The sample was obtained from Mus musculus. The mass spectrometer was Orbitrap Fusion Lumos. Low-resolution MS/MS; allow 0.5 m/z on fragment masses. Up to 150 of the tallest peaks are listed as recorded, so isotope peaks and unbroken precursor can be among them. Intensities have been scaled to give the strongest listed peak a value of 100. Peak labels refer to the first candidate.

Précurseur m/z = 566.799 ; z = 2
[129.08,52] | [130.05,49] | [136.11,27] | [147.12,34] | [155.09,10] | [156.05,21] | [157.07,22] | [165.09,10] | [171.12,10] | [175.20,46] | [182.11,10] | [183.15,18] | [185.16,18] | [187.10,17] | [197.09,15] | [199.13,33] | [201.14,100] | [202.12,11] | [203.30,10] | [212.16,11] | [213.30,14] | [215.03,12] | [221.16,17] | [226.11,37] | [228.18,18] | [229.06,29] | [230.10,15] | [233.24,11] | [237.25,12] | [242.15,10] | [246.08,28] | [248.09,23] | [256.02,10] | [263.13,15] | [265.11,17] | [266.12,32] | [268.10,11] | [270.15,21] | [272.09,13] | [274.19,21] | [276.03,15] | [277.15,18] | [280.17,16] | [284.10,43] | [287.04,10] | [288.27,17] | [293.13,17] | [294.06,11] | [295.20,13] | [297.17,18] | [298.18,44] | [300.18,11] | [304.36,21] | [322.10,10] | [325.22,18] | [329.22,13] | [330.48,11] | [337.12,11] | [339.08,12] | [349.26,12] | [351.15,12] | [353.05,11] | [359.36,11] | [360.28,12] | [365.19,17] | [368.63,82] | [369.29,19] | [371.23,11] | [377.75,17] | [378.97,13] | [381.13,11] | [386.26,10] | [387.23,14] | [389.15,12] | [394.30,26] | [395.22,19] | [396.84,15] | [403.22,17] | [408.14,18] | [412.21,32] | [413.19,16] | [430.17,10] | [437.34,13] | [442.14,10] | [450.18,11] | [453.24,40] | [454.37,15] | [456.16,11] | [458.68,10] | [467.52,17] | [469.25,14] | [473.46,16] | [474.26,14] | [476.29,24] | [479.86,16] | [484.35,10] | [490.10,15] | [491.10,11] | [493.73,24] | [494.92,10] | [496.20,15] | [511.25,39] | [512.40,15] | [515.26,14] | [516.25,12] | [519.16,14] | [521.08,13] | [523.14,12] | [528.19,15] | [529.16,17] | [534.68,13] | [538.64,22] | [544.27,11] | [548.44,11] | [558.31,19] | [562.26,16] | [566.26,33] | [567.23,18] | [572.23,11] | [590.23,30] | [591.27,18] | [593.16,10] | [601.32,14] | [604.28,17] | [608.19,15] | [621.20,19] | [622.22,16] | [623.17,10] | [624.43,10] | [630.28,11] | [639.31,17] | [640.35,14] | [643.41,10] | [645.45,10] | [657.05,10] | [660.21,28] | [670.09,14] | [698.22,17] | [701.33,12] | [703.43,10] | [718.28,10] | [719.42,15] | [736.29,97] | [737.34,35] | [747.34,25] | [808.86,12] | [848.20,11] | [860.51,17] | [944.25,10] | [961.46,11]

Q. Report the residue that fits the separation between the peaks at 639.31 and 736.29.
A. The residue mass of proline (P) is 97.05, which matches the gap of 96.98.

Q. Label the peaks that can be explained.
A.
y1 147.12
y2 284.10
y3 412.21
y4 511.25
y5 639.31
y6 736.29
y6^2 368.63
b2 298.18
y1-H2O 129.08
y2-H2O 266.12
b5-H2O 604.28
a2 270.15
y4 isotope 512.40
y6 isotope 737.34

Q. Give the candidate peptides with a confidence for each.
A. (pyro)-QWVPQVQHK
Confidence: 99%

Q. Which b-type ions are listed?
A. b2.

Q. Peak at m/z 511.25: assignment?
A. m/z 511.25 = y4; the last 4 residues (VQHK), charge 1+.